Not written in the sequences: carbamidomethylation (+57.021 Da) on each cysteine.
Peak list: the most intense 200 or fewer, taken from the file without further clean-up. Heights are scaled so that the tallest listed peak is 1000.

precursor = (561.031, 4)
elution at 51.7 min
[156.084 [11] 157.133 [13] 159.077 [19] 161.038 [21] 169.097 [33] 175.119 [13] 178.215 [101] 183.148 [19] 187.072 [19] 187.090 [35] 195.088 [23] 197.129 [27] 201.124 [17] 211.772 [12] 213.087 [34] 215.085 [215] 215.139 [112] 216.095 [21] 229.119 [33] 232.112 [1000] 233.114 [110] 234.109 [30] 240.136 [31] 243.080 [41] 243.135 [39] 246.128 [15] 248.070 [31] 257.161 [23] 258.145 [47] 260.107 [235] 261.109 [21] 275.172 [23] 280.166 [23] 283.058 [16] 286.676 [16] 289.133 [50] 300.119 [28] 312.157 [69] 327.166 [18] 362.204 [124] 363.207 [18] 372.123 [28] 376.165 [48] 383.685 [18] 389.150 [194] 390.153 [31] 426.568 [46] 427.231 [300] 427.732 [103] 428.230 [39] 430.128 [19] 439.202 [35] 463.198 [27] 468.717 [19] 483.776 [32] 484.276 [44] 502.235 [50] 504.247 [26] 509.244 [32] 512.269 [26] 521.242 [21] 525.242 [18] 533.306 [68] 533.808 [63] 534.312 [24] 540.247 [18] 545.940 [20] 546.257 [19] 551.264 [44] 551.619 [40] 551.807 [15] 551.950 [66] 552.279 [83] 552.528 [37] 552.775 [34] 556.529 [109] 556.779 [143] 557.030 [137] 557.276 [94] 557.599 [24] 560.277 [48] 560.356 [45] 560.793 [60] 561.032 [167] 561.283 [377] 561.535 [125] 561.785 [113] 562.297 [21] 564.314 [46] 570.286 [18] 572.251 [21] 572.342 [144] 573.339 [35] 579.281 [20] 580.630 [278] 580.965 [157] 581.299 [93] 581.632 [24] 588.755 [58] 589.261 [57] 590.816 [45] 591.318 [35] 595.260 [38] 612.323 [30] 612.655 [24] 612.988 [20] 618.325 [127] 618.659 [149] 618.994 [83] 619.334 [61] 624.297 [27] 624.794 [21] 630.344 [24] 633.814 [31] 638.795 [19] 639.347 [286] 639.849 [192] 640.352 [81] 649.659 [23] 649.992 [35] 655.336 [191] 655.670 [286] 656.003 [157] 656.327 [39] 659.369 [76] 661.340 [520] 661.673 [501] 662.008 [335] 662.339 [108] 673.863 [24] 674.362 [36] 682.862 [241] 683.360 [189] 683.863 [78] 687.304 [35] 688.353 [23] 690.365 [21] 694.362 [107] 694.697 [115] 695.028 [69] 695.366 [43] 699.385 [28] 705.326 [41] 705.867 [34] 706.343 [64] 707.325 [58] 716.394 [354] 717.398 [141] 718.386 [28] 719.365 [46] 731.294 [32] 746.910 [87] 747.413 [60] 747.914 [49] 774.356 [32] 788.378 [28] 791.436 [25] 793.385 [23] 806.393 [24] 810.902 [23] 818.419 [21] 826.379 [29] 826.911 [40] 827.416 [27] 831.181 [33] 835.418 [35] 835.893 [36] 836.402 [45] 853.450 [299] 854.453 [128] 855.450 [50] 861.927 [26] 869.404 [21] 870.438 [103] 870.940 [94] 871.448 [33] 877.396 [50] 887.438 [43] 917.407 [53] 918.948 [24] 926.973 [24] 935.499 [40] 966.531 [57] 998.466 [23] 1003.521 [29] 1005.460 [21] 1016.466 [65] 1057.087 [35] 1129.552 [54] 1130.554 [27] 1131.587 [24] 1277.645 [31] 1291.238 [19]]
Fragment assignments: 195.088 internal HG, 201.124 internal IS, 213.087 internal PD, 215.139 internal EI-CO, 229.119 internal VE, 232.112 a(2), 233.114 a(2) isotope, 243.135 internal EI, 248.070 internal SC, 257.161 y(2)-H2O, 258.145 y(2)-NH3, 260.107 b(2), 261.109 b(2) isotope, 275.172 y(2), 286.676 y(5)²⁺, 289.133 internal CK, 300.119 internal SPD, 312.157 internal PDV, 362.204 y(3), 363.207 y(3) isotope, 376.165 internal SCK, 389.150 b(3), 390.153 b(3) isotope, 426.568 y(12)³⁺, 427.231 y(8)²⁺, 427.732 y(8)²⁺ isotope, 428.230 y(8)²⁺ 2nd isotope, 439.202 b(7)²⁺, 463.198 internal SCKS, 483.776 y(9)²⁺, 502.235 b(4), 509.244 b(13)³⁺, 533.306 y(10)²⁺, 533.808 y(10)²⁺ isotope, 534.312 y(10)²⁺ 2nd isotope, 551.619 y(15)³⁺, 551.950 y(15)³⁺ isotope, 552.279 y(15)³⁺ 2nd isotope, 556.529 p-H2O⁴⁺, 556.779 p-NH3⁴⁺, 557.030 p-NH3⁴⁺ isotope, 557.276 p-NH3⁴⁺ 2nd isotope, 561.032 p⁴⁺, 561.283 p⁴⁺ isotope, 561.535 p⁴⁺ 2nd isotope, 561.785 p⁴⁺ 3rd isotope, 562.297 internal PDVIH, 572.342 y(5), 580.630 y(16)³⁺, 580.965 y(16)³⁺ isotope, 581.299 y(16)³⁺ 2nd isotope, 581.632 y(16)³⁺ 3rd isotope, 588.755 b(10)²⁺, 589.261 b(10)²⁺ isotope, 590.816 y(11)²⁺, 591.318 y(11)²⁺ isotope, 618.325 y(17)³⁺, 618.659 y(17)³⁺ isotope, 618.994 y(17)³⁺ 2nd isotope, 630.344 y(12)-H2O²⁺, 639.347 y(12)²⁺, 639.849 y(12)²⁺ isotope, 640.352 y(12)²⁺ 2nd isotope, 659.369 y(6), 661.340 y(18)³⁺, 661.673 y(18)³⁺ isotope, 662.008 y(18)³⁺ 2nd isotope, 662.339 y(18)³⁺ 3rd isotope, 673.863 y(13)-H2O²⁺, 674.362 y(13)-H2O²⁺ isotope, 682.862 y(13)²⁺, 683.360 y(13)²⁺ isotope, 683.863 y(13)²⁺ 2nd isotope, 694.362 y(19)³⁺, 694.697 y(19)³⁺ isotope, 695.028 y(19)³⁺ 2nd isotope, 695.366 y(19)³⁺ 3rd isotope, 716.394 y(7), 717.398 y(7) isotope, 731.294 b(6)-H2O, 746.910 y(14)²⁺, 747.413 y(14)²⁺ isotope, 747.914 y(14)²⁺ 2nd isotope, 818.419 y(15)-NH3²⁺, 826.379 b(15)-H2O²⁺, 853.450 y(8), 854.453 y(8) isotope, 855.450 y(8) 2nd isotope, 861.927 y(16)-NH3²⁺, 870.438 y(16)²⁺, 870.940 y(16)²⁺ isotope, 871.448 y(16)²⁺ 2nd isotope, 877.396 b(7), 966.531 y(9)
Sequence: CVEISCKSPDVIHGSPISQK (99%)
Elemental formula: C94H157N27O32S2; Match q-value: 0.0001; Residues whose order the peaks leave open: P16-I17, Q19-K20

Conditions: Sample organism: Macaca mulatta. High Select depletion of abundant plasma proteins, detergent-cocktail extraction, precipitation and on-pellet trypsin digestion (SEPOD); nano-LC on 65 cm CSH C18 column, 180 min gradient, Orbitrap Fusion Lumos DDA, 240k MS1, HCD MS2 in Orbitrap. Recorded for this sample: material: depleted plasma; health: cortical injury of primary motor cortex; time: 14 days after injury (before second infusion). The protein sample was treated with trypsin for digestion. How were the spectra acquired? On Orbitrap Fusion Lumos, using HCD.